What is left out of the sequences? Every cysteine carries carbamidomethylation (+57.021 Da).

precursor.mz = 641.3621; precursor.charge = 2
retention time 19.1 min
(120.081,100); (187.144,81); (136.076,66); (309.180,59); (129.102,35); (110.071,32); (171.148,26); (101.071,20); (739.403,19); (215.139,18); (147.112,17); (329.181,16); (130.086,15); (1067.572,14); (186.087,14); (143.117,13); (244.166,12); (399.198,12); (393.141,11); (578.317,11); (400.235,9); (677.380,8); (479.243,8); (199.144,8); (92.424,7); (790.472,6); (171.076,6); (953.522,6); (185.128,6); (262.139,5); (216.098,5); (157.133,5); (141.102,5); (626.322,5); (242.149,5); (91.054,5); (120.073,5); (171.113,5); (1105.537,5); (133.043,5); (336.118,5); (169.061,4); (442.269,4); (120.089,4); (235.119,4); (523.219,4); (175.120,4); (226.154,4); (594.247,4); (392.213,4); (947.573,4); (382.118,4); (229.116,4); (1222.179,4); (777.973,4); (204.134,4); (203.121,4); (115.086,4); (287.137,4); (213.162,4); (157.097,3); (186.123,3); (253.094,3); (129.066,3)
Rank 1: TINTILNLHDK
How sure: 0.98
Formula: C56H96N16O18
Calculated monoisotopic mass: 1280.7089 Da
Error: +0.6 ppm
Intensity explained: 34%
Bonds covered: 7 of 10
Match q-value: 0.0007
Measured neutral mass: 1280.710 Da
Residues the ladder does not order: T1-I2, T4-I5, N7-L8
Matched peaks: 147.112 y1; 262.139 y2; 399.198 y3; 626.322 y5; 739.403 y6; 1067.572 y9; 215.139 b2; 329.181 b3; 129.102 y1-18; 130.086 y1-17; 187.144 a2; 110.071 imm H

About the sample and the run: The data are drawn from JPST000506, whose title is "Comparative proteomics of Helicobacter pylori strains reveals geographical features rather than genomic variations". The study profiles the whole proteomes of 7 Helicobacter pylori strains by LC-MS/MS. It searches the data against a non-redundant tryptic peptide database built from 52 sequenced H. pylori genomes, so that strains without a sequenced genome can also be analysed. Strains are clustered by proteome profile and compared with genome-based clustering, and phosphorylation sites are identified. Conditions of this sample: organism: Helicobacter pylori. Proteolysis was carried out with trypsin.